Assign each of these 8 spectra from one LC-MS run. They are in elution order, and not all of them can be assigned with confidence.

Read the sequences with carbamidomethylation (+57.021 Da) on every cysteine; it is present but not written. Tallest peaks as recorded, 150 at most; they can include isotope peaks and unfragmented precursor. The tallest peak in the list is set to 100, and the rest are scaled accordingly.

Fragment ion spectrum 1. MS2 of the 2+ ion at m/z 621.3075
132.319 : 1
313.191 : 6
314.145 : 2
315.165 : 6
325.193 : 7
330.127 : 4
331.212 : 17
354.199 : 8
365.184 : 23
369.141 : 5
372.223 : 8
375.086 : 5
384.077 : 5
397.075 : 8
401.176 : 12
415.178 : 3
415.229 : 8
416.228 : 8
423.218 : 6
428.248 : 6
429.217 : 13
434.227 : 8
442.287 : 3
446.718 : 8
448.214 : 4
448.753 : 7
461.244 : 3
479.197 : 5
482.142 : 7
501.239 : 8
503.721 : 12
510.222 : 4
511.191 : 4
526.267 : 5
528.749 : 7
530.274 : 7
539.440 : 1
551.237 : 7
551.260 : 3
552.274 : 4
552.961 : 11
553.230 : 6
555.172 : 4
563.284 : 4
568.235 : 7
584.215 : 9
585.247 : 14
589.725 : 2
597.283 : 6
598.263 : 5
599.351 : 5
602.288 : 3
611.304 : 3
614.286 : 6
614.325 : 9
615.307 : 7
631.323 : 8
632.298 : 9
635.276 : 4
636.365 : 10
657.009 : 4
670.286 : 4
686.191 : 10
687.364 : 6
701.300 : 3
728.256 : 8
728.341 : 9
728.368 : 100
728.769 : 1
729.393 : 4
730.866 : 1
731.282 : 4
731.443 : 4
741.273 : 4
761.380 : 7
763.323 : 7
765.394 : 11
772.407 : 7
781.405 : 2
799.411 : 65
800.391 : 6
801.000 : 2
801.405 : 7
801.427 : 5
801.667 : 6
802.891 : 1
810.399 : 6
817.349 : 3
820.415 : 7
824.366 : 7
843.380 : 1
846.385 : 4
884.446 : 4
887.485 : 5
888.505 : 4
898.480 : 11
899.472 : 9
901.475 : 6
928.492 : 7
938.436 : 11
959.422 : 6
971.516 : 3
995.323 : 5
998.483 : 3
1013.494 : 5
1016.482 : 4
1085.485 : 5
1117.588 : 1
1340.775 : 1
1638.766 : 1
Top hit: LDDVAPNADGVR
Confidence: high, 99%
Ion assignments:
331.212  y3
631.323  y6
728.368  y7
799.411  y8
898.480  y9
1013.494  y10
611.304  b6
429.217  y4-NH3
614.286  y6-NH3
781.405  y8-H2O

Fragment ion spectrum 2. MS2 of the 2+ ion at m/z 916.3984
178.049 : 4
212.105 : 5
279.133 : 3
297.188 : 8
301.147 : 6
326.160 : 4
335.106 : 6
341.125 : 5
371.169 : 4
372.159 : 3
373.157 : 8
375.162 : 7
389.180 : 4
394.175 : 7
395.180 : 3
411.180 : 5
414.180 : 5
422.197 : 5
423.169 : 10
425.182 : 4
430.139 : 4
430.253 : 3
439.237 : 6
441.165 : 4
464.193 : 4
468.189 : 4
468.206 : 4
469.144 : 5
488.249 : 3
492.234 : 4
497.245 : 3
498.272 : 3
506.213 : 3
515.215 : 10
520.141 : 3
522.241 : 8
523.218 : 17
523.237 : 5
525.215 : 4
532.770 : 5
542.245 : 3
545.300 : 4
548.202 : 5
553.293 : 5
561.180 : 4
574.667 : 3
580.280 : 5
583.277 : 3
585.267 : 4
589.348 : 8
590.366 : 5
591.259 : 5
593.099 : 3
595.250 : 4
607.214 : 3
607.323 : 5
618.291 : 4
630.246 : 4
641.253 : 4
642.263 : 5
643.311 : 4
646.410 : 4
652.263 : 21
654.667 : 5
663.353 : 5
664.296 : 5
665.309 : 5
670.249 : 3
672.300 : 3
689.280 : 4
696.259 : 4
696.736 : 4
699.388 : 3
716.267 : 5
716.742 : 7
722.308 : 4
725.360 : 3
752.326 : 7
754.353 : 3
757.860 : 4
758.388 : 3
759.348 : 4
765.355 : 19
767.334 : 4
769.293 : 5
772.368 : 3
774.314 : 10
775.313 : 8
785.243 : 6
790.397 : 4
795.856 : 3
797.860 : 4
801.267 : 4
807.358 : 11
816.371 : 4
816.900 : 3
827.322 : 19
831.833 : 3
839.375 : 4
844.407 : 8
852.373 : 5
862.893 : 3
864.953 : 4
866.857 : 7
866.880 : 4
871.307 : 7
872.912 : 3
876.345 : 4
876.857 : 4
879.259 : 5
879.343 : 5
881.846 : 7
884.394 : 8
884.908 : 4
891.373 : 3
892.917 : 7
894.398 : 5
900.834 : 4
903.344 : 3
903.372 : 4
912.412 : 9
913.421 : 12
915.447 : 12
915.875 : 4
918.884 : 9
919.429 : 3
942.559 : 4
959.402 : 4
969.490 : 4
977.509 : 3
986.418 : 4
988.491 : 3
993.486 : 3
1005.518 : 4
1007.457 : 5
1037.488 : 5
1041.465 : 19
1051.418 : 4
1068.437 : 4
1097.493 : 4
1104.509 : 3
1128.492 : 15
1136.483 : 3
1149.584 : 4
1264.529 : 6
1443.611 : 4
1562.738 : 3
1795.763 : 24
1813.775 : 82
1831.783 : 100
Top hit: QM(ox)LNSNSEFLEECSK
Confidence: high, 98%
Ion assignments:
394.175  y3
523.218  y4
652.263  y5
765.355  y6
912.412  y7
1041.465  y8
1128.492  y9
1443.611  y12
722.308  y12++
852.373  y14++
389.180  b3
894.398  y7-H2O
212.105  b2-CH4SO
371.169  b3-H2O
372.159  b3-NH3
774.314  b7-NH3
903.344  b8-NH3
884.394  parent-CH4SO++
1831.783  parent
395.180  y3 M+1
775.313  b7-NH3 M+1

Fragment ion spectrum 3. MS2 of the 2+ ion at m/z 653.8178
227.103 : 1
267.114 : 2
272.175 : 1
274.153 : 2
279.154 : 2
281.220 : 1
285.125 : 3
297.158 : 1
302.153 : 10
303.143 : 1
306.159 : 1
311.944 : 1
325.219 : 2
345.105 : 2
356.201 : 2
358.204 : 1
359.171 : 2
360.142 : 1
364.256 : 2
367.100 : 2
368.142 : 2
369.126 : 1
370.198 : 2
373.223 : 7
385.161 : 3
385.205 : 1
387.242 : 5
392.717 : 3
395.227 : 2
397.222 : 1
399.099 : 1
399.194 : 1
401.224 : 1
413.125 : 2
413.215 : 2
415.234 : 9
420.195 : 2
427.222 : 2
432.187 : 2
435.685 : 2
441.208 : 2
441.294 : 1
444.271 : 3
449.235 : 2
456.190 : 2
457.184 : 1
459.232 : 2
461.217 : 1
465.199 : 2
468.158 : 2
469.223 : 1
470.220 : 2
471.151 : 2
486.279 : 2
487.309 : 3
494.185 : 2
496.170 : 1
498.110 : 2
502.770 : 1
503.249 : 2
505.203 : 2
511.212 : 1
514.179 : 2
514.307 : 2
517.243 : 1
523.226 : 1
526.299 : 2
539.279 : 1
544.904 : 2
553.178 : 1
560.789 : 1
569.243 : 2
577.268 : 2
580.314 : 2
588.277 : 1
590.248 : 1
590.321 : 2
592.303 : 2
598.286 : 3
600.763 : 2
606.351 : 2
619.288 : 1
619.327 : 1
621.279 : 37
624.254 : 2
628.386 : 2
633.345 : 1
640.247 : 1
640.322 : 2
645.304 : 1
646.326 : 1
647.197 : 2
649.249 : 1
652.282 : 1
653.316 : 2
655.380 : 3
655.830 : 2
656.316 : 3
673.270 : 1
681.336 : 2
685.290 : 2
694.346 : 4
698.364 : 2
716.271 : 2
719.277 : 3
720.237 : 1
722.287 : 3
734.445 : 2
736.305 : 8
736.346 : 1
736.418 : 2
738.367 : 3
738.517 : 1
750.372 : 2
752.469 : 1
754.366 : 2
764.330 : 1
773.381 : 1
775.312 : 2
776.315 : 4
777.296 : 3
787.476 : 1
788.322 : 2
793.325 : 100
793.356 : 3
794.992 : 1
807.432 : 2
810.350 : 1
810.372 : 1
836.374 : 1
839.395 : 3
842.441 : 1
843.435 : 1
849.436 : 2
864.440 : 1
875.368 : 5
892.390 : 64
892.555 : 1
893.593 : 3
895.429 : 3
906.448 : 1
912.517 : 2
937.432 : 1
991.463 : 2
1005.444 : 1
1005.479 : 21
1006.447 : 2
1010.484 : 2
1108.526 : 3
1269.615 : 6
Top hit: GMILVGDSNNMR
Confidence: high, 99%
Ion assignments:
306.159  y2
420.195  y3
621.279  y5
736.305  y6
793.325  y7
892.390  y8
1005.479  y9
503.249  y9++
302.153  b3
415.234  b4
514.307  b5
773.381  b8
719.277  y6-NH3
360.142  y6-NH3++
775.312  y7-H2O
875.368  y8-NH3
397.222  b4-H2O
274.153  a3
387.242  a4
645.304  parent-NH3++

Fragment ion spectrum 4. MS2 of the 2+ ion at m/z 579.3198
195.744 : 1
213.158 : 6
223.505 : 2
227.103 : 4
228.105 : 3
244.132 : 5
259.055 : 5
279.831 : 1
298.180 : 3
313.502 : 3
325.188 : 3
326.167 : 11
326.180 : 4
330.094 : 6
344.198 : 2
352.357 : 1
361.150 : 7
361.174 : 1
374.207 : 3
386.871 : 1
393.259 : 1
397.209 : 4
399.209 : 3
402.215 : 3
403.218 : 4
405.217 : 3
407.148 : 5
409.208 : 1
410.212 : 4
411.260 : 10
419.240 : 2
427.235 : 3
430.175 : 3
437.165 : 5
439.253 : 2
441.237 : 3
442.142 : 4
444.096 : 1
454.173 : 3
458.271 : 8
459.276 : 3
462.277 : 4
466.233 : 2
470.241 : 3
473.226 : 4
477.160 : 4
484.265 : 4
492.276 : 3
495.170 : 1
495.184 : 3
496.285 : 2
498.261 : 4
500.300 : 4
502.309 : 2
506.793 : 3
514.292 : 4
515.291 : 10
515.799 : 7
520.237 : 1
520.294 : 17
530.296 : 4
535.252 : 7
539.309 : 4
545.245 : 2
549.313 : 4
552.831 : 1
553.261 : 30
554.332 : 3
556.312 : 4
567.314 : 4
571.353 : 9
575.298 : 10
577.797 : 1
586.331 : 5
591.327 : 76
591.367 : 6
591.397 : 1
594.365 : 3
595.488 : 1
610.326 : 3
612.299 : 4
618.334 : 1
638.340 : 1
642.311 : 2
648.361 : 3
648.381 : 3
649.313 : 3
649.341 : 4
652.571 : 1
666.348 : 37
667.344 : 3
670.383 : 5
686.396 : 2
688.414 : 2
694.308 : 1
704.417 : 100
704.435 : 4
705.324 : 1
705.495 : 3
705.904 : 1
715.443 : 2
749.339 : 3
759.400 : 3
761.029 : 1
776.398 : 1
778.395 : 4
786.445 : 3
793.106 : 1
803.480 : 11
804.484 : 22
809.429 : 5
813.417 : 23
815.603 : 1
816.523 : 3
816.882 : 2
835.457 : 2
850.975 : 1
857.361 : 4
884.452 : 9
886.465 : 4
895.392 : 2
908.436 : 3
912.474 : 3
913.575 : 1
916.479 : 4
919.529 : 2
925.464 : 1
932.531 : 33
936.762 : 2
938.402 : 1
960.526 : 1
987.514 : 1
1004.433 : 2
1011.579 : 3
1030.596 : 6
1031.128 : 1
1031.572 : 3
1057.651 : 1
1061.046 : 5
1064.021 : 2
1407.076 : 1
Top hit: GAPEVIATMLR
Confidence: high, 99%
Ion assignments:
419.240  y3
520.294  y4
591.327  y5
704.417  y6
803.480  y7
932.531  y8
515.291  y9++
567.314  b6
638.340  b7
402.215  y3-NH3
686.396  y6-H2O
344.198  y6-NH3++
786.445  y7-NH3
1011.579  y9-H2O
549.313  b6-H2O
397.209  internal APEV
439.253  internal PEVI

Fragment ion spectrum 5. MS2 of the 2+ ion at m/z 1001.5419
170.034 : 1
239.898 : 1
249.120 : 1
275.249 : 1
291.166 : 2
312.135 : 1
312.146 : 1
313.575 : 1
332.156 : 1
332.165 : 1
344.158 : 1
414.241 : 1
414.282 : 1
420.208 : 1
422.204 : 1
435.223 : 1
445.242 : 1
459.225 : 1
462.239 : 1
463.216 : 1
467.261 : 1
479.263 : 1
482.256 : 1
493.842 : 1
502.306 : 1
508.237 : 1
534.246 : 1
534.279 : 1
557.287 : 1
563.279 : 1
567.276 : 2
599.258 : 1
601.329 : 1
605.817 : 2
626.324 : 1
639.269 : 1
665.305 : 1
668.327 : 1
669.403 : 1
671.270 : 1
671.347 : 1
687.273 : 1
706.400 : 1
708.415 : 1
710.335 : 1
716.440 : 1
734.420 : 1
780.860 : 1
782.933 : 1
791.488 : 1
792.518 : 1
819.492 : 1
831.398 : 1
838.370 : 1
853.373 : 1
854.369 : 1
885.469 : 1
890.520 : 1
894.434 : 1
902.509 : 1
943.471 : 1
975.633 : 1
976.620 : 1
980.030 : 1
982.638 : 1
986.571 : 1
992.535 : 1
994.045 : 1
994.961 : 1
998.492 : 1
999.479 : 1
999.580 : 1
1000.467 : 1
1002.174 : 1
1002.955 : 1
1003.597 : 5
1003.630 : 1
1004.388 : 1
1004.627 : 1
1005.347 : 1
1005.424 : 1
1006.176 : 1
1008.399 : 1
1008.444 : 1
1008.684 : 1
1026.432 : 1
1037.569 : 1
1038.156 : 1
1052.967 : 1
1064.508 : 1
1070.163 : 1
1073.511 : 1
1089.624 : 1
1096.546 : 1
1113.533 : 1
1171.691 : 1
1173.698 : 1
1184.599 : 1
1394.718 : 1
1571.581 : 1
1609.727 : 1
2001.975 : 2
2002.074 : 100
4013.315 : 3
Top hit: RGPAPLNLAIPAYTFEGSK
Confidence: low, 60%
Ion assignments:
291.166  y3
420.208  y4
567.276  y5
668.327  y6
999.479  y9
706.400  b7
890.520  b9
1003.597  b10
502.306  b10++
1171.691  b12
986.571  b10-NH3
782.933  b15-H2O++
992.535  parent-H2O++
2002.074  parent

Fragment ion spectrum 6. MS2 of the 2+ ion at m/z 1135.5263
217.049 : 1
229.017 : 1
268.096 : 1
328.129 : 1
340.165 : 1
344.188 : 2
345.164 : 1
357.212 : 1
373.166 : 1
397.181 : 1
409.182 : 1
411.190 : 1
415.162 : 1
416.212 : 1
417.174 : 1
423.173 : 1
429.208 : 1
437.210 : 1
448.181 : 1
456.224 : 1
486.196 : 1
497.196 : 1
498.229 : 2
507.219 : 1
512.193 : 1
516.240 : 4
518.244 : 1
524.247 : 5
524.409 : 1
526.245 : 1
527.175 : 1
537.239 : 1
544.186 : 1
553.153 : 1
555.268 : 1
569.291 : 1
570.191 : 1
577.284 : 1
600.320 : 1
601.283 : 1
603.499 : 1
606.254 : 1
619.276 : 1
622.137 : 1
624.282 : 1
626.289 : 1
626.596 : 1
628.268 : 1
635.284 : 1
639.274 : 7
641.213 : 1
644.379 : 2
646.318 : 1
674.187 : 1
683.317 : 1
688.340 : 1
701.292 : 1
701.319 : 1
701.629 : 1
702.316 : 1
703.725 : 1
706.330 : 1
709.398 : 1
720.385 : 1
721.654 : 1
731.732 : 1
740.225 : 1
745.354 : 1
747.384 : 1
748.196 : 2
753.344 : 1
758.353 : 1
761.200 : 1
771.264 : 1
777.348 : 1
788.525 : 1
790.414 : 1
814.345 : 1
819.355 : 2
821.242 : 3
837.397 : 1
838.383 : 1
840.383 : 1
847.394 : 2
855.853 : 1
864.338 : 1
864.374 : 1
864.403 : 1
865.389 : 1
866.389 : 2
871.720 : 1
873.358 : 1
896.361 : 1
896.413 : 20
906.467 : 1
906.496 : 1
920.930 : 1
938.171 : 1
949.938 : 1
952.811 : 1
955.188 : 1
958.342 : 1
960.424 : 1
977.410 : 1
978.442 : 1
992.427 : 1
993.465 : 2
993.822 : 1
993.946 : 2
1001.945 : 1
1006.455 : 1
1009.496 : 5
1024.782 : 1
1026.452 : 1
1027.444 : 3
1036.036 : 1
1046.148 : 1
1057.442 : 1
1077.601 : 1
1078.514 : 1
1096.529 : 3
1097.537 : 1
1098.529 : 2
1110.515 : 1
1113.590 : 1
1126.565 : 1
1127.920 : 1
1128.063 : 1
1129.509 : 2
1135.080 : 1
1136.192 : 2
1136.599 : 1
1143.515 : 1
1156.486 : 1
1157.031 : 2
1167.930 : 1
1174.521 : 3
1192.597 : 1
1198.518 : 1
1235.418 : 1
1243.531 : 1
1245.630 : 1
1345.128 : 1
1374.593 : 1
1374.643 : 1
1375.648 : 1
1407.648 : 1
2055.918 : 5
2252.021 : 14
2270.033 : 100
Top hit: GGVASGSGQYYFSIGSIDSFDR
Confidence: fairly high, 90%
Ion assignments:
437.210  y3
524.247  y4
639.274  y5
896.413  y8
1009.496  y9
1096.529  y10
949.938  y17++
993.465  y18++
1078.514  y20++
429.208  b6
516.240  b7
701.319  b9
864.374  b10
1027.444  b11
1174.521  b12
1374.643  b14
507.219  y4-NH3
840.383  y14-H2O++
498.229  b7-H2O
683.317  b9-H2O
1243.531  b13-H2O
2270.033  parent
1097.537  y10 M+1
1375.648  b14 M+1

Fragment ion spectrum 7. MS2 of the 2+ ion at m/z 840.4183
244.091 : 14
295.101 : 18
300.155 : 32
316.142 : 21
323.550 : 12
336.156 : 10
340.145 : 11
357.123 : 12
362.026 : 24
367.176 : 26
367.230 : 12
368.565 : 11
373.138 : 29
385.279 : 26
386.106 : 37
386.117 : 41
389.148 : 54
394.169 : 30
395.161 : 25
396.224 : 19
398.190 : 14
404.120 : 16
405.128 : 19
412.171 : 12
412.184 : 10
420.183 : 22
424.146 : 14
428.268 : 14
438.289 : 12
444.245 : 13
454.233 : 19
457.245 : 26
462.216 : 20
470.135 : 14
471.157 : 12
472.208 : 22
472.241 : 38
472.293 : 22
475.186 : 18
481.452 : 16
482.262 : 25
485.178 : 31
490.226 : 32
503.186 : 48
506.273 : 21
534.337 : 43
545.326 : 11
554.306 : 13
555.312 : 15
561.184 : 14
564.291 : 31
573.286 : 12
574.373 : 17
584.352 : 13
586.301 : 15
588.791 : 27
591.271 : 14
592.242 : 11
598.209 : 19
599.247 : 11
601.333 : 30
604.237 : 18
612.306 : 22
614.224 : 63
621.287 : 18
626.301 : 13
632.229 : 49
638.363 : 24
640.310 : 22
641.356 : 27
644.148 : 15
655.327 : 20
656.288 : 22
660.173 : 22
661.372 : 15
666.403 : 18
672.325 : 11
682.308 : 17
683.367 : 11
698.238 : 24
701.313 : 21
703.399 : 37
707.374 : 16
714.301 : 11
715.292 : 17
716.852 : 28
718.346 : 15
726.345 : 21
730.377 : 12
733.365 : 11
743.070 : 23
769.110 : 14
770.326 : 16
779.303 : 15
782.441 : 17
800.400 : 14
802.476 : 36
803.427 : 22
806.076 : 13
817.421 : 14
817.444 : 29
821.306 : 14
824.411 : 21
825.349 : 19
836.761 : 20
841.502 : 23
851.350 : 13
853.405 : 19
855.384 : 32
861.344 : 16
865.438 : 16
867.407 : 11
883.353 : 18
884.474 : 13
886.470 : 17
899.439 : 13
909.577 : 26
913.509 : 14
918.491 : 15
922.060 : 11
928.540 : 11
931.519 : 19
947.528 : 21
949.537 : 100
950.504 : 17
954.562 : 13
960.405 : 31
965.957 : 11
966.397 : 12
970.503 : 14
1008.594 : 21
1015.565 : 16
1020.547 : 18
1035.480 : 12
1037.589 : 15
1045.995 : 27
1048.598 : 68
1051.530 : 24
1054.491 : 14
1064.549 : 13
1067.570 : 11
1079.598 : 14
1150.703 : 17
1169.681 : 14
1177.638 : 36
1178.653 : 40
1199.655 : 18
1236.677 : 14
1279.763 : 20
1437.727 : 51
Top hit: ENCVEVFVENVLTK
Confidence: high, 99%
Ion assignments:
703.399  y6
949.537  y8
1048.598  y9
1177.638  y10
244.091  b2
404.120  b3
503.186  b4
632.229  b5
931.519  y8-H2O
386.106  b3-H2O
485.178  b4-H2O
614.224  b5-H2O
861.344  b7-NH3
960.405  b8-NH3
604.237  a5
389.148  internal CVE
490.226  internal FVEN

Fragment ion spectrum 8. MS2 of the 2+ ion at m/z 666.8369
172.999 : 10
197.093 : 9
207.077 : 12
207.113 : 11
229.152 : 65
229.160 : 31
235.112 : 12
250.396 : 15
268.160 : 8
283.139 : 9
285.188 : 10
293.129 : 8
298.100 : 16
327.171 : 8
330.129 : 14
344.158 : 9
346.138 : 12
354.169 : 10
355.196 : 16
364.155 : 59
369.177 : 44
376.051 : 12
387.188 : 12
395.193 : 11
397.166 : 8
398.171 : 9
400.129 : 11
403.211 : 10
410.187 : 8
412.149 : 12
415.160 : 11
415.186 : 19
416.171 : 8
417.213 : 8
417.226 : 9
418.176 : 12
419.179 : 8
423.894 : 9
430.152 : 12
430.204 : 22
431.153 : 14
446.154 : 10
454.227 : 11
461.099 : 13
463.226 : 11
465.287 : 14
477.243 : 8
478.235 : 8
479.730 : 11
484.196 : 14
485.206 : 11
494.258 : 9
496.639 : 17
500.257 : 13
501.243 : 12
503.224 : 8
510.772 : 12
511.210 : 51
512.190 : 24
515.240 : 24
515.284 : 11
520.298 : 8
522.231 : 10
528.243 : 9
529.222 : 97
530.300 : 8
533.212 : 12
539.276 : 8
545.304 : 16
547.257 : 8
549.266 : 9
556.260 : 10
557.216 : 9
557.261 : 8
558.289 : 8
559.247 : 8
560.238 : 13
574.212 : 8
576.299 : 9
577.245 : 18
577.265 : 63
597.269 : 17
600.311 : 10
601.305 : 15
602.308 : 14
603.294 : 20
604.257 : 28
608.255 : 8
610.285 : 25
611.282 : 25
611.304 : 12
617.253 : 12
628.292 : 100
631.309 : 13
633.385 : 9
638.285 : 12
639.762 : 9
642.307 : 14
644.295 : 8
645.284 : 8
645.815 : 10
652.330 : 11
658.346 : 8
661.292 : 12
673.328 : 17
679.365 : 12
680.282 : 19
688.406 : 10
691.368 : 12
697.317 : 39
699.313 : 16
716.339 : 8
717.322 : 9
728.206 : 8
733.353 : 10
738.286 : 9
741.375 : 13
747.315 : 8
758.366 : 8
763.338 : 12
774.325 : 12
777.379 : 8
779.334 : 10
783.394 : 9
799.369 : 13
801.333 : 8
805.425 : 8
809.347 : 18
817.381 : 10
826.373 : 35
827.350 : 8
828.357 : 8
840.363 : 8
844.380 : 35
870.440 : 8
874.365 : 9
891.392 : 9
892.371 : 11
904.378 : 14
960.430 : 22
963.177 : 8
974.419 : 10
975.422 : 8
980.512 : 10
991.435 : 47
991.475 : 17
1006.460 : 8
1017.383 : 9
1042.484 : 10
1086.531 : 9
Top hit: EADVNVSFELPL
Confidence: fairly high, 90%
Ion assignments:
229.152  y2
415.186  b4
529.222  b5
628.292  b6
991.435  b9
298.100  b3-H2O
397.166  b4-H2O
511.210  b5-H2O
512.190  b5-NH3
610.285  b6-H2O
697.317  b7-H2O
844.380  b8-H2O
974.419  b9-NH3
387.188  a4
975.422  b9-NH3 M+1

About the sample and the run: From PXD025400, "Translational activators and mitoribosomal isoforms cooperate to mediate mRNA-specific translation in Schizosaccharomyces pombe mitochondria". Species: Schizosaccharomyces pombe 927. The study identifies translational activators (Cbp7, Cbp8) and partners controlling Cytb and Cox1 synthesis in fission yeast mitochondria. cMyc-tagged Cbp7, Mrh5 and Ppr4 were immunoprecipitated from mitochondrial extracts, with an untagged wild type as control, and co-purifying proteins were identified by LC-MS/MS. Anti-cMyc immunoprecipitation from mitochondria (Mg2+), short SDS-PAGE migration, Coomassie staining, in-gel trypsin digestion; nanoElute C18 Aurora column 100 min gradient, timsTOF Pro PASEF DDA, m/z 100-1700. Proteins were proteolysed with trypsin. Mass spectrometer: timsTOF Pro.